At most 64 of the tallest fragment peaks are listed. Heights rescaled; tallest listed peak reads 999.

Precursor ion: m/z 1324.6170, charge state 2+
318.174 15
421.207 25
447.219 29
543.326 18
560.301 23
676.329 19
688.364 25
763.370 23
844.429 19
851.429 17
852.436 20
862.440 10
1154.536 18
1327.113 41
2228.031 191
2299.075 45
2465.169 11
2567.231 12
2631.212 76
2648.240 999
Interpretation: SVYAPASSVEYQC[Carbamidomethyl]QNLYQLEGNK
Confidence in the match: almost certain, 99%
Runners-up: n/a
Modifications: carbamidomethylation on C13
Calculated monoisotopic mass: 2647.2224 Da
Mass error: -1.1 ppm
Intensity explained: 89%
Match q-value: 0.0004
Observed mass: 2647.219 Da
Peak annotations:
- 318.17: y3
- 421.21: b4
- 447.22: y4
- 560.30: y5
- 676.33: b7
- 688.36: y6
- 763.37: b8
- 844.43: b9-H2O
- 851.43: y7
- 862.44: b9
- 1154.54: b11
- 2228.03: y19
- 2299.08: y20
- 2648.24: parent

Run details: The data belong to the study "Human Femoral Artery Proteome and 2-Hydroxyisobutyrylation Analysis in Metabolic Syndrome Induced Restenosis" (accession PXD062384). Source species: Homo sapiens. The study examines how metabolic syndrome relates to restenosis after stenting in peripheral arterial disease, profiling the proteome and lysine 2-hydroxyisobutyrylation (Khib) in human femoral artery tissue. Whole-proteome and Khib-modified peptide analyses were performed on restenotic vessels from patients with and without metabolic syndrome. Digested with trypsin. Which instrument? timsTOF Pro. The software merged each recognised isotope cluster into one peak at charge 1.